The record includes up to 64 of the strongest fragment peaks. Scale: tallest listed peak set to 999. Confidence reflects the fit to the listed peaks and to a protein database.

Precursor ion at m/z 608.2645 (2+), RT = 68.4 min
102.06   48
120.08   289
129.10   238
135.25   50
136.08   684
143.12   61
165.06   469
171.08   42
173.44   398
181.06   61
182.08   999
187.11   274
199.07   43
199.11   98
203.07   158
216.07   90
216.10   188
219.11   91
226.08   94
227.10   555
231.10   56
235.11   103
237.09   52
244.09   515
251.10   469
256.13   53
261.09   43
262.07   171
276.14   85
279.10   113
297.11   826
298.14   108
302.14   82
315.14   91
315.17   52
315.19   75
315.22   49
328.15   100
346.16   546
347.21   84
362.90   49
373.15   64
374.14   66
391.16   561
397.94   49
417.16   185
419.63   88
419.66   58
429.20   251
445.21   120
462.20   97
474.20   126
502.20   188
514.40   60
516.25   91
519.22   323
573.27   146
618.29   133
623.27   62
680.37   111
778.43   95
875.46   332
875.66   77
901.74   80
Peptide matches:
1. NEFAGVSDVDY (99%)
Mass error: +4.4 ppm
Stretches of unproven order: N1-E2, S7-V9
Matched peaks: 102.06 E immonium, 120.08 F immonium, 136.08 Y immonium, 182.08 y1, 187.11 internal-VS, 203.07 internal-SD, 216.10 a2, 219.11 internal-FA, 226.08 b2-H2O, 244.09 b2, 276.14 internal-FAG, 279.10 y2-H2O, 297.11 y2, 302.14 internal-VSD, 315.17 internal-AGVS, 373.15 b3-H2O, 374.14 b3-NH3, 391.16 b3, 417.16 internal-SDVD, 462.20 b4, 502.20 b5-NH3, 519.22 b5, 618.29 b6

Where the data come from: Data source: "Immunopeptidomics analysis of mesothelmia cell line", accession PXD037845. The material is from Homo sapiens. Digestion enzyme: none used. Instrument used: Orbitrap Fusion.